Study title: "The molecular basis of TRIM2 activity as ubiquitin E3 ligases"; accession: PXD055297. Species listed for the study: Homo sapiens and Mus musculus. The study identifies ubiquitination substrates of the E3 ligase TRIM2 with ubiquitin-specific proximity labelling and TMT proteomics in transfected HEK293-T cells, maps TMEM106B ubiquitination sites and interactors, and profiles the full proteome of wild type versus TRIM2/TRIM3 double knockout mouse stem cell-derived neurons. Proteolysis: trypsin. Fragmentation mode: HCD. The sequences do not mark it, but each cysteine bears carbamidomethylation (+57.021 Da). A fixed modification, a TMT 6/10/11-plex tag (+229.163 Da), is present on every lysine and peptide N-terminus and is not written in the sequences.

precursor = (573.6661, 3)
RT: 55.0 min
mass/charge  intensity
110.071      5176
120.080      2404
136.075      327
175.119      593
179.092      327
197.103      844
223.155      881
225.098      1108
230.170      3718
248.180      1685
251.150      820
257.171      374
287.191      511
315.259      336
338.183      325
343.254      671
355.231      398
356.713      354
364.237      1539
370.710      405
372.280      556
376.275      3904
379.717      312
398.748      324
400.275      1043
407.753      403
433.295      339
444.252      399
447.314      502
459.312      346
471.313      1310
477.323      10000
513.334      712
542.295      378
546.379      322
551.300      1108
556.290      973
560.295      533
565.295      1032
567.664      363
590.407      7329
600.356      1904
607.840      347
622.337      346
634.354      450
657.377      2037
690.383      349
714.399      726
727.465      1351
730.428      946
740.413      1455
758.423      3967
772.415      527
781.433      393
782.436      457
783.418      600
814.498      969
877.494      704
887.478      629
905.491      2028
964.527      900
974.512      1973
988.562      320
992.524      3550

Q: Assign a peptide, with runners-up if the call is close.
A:
  GIAEGTFSHLTK, probability 99%

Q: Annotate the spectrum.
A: y1 376.275, y2 477.323, y3 590.407, y4 727.465, y4²⁺ 364.237, y5 814.498, y5²⁺ 407.753, b1 287.191, b2 400.275, b3 471.313, b4 600.356, b5 657.377, b6 758.423, b7 905.491, b8 992.524, b9²⁺ 565.295, y2-H2O 459.312, y4-H2O²⁺ 355.231, y5-H2O²⁺ 398.748, b6-H2O 740.413, b7-H2O 887.478, b8-H2O 974.512, b9-H2O²⁺ 556.290, a2 372.280, a6 730.428, a7 877.494, a8 964.527, precursor-H2O³⁺ 567.664, int SH-CO 197.103, int HL-CO 223.155, int SH 225.098, int HL 251.150, int SHL 338.183, imm H 110.071, imm F 120.080, tag ion 230.170

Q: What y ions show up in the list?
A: y1, y2, y3, y4 and y5.

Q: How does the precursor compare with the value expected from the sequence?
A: Calculated m/z: 573.6662; error: -0.2 ppm.

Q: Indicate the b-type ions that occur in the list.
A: b1, b2, b3, b4, b5, b6, b7, b8 and b9.